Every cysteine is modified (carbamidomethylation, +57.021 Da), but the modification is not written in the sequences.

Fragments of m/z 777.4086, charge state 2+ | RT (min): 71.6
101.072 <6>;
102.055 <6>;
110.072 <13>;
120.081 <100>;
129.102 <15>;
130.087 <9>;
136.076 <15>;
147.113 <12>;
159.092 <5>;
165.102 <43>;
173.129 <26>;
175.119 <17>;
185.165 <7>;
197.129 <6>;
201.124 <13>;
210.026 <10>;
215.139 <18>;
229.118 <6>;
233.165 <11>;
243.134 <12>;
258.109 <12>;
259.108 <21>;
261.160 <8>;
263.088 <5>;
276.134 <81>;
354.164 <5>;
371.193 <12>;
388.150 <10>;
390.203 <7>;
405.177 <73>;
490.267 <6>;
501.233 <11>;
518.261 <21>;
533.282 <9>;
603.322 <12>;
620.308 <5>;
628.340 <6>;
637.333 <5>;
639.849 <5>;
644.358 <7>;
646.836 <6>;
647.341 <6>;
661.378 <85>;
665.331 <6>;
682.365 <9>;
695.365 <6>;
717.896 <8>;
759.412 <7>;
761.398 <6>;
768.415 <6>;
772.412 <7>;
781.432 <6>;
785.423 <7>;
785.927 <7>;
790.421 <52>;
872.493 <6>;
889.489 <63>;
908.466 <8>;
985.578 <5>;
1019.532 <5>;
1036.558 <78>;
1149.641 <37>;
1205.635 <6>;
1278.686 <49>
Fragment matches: imm Q = 101.072; imm E = 102.055; imm F = 120.081; y1-H2O = 129.102; y1-NH3 = 130.087; y1 = 147.113; VE-CO internal = 201.124; EL-CO internal = 215.139; VE internal = 229.118; LF-CO internal = 233.165; EL internal = 243.134; QE internal = 258.109; b2-NH3 = 259.108; LF internal = 261.160; b2 = 276.134; QEL internal = 371.193; b3-NH3 = 388.150; ELF internal = 390.203; b3 = 405.177; a4 = 490.267; b4-NH3 = 501.233; b4 = 518.261; a5 = 637.333; y10²⁺ = 639.849; y5-NH3 = 644.358; y5 = 661.378; b5 = 665.331; y11-NH3²⁺ = 695.365; y6-H2O = 772.412; y6 = 790.421; y7 = 889.489; y8-NH3 = 1019.532; y8 = 1036.558; y9 = 1149.641; y10 = 1278.686
Likeliest peptide: FQELFVEPFNRK
Confidence: secure, 99%
Mass error: -0.8 ppm
Matched intensity: 76%
Measured neutral mass: 1552.803 Da

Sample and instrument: The sample was sourced from Homo sapiens. Recorded for this sample: material: bladder tissue; method: LC-MS/MS, Q Exactive HF. Protein digestion was performed with trypsin. Which fragmentation method? HCD.